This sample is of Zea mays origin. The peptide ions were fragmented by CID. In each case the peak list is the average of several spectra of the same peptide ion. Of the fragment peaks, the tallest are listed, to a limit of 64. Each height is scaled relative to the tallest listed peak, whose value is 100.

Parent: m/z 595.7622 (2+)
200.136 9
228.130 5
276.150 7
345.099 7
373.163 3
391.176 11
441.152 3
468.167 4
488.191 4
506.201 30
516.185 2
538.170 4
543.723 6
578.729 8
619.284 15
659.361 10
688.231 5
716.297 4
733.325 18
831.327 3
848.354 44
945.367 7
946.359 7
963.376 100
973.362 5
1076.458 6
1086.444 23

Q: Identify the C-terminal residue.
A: Lysine, K.

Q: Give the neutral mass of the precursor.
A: Applying (m/z − 1.00728) × 2 yields 1189.510 Da.

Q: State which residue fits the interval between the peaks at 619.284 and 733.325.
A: gap=114.041; residue=asparagine (N); residue mass=114.043

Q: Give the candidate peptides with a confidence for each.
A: {"NLDDNIDDEK": 0.99}

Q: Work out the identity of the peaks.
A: 200.14 a2, 228.13 b2, 276.15 y2, 345.10 internal DDN, 373.16 y3-H2O, 391.18 y3, 441.15 b4-NH3, 488.19 y4-H2O, 506.20 y4, 619.28 y5, 716.30 y6-NH3, 733.33 y6, 831.33 y7-NH3, 848.35 y7, 945.37 y8-H2O, 946.36 y8-H2O 13C, 963.38 y8, 1076.46 y9

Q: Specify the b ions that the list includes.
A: b2.

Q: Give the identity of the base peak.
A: Identity of m/z 963.376: y8 - the last 8 residues (DDNIDDEK), charge 1+.

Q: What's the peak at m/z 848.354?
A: The peak at m/z 848.354 is assigned to y7, which represents the last 7 residues (DNIDDEK), charge 1+.